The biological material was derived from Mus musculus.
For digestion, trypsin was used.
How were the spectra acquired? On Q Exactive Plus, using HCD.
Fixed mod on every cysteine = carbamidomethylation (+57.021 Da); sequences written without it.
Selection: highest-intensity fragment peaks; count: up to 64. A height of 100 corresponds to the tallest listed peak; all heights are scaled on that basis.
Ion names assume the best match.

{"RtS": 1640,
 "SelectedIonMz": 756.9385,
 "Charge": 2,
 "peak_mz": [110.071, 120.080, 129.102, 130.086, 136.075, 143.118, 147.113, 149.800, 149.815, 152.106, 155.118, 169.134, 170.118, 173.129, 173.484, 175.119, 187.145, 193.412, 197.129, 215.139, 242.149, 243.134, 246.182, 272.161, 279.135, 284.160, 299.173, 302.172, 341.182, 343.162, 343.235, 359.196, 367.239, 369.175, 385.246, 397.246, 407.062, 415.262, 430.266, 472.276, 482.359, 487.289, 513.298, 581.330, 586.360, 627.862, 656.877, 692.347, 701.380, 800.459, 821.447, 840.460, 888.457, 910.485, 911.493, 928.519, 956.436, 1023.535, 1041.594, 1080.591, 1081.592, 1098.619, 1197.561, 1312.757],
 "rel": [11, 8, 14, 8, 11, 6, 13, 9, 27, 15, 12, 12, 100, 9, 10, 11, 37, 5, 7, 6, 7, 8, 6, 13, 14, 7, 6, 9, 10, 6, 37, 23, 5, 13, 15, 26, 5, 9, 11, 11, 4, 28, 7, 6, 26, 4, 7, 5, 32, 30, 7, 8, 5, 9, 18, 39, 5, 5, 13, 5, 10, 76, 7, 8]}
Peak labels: 147.113 is y1+, 246.182 is y2+, 343.235 is y3+, 430.266 is y4+, 487.289 is y5+, 586.360 is y6+, 701.380 is y7+, 800.459 is y8+, 928.519 is y9+, 1041.594 is y10+, 1098.619 is y11+, 1312.757 is y12+, 656.877 is y12++, 415.262 is b3+, 472.276 is b4+, 129.102 is y1-H2O+, 130.086 is y1-NH3+, 911.493 is y9-NH3+, 1080.591 is y11-H2O+, 1081.592 is y11-NH3+, 397.246 is b3-H2O+, 910.485 is b8-NH3+, 173.129 is a2+, 169.134 is internal-PV-CO, 197.129 is internal-PV, 242.149 is internal-LQ, 272.161 is internal-K(hib)G, 284.160 is internal-SPV, 299.173 is internal-GLQ, 302.172 is internal-SK(hib), 341.182 is internal-VGSP, 343.162 is internal-QVD, 359.196 is internal-SK(hib)G, 385.246 is internal-K(hib)GL
Top candidate: LSK(hib)GLQVDVGSPVK (0.90)
Mods: hydroxyisobutyrylation on K3
Chemical formula: C67H117N17O22
Theoretical neutral mass: 1511.8559 Da
Mass error: +4.3 ppm
Bonds covered: 12 of 13
Source protein: Ubiquitin carboxyl-terminal hydrolase CYLD (Cyld, Q80TQ2)
Protein's organism: Mus musculus
Observed mass: 1511.862 Da